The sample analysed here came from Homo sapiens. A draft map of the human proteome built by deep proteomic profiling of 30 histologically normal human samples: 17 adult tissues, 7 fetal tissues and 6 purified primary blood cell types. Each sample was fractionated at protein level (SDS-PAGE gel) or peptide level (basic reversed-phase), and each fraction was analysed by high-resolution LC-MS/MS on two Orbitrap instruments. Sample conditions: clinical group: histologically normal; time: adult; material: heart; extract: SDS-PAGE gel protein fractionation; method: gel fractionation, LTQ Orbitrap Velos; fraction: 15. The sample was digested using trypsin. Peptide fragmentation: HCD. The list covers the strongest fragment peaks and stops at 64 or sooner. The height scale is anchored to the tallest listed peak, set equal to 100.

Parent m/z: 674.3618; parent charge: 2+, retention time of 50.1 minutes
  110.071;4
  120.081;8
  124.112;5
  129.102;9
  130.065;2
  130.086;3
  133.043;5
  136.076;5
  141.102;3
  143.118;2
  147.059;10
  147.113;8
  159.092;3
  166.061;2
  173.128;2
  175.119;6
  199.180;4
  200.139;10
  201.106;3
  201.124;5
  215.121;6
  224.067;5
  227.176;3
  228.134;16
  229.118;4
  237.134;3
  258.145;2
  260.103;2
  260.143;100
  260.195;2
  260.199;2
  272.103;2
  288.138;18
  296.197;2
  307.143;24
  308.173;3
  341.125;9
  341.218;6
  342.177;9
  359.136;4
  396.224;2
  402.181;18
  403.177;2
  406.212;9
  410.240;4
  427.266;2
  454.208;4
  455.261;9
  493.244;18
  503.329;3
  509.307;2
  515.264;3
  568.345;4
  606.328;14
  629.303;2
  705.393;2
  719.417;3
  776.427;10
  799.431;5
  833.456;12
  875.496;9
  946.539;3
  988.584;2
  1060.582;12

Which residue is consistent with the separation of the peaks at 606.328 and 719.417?
The spacing of 113.089 matches leucine or isoleucine (L/I), whose residue mass is 113.084.

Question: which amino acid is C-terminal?
That is lysine (K).

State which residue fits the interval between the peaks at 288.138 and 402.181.
The interval measures 114.043 and matches asparagine (N), residue mass 114.043.

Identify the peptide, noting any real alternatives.
[Carbamyl]-MININILSVC[Carbamidomethyl]K - confident, 99%

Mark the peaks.
129.102 [y1-18], 130.086 [y1-17], 133.043 [Imm-C(cam)], 147.059 [a1], 147.113 [y1], 173.128 [internal LS-28], 199.180 [internal IL-28], 200.139 [internal IN-28], 201.124 [internal LS], 227.176 [internal IL], 228.134 [internal IN], 260.143 [a2], 288.138 [b2], 307.143 [y2], 341.218 [internal INI], 342.177 [internal NIN], 402.181 [b3], 406.212 [y3], 455.261 [internal ININ], 493.244 [y4], 515.264 [b4], 606.328 [y5], 629.303 [b5], 719.417 [y6], 833.456 [y7], 946.539 [y8], 1060.582 [y9]

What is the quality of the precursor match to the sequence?
The theoretical value, m/z 674.3598, yields a relative error of +3.0 ppm.

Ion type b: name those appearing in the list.
b2, b3, b4 and b5.

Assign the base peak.
At m/z 260.143 the ion is a2, which denotes the first 2 residues (MI), charge 1+, minus CO.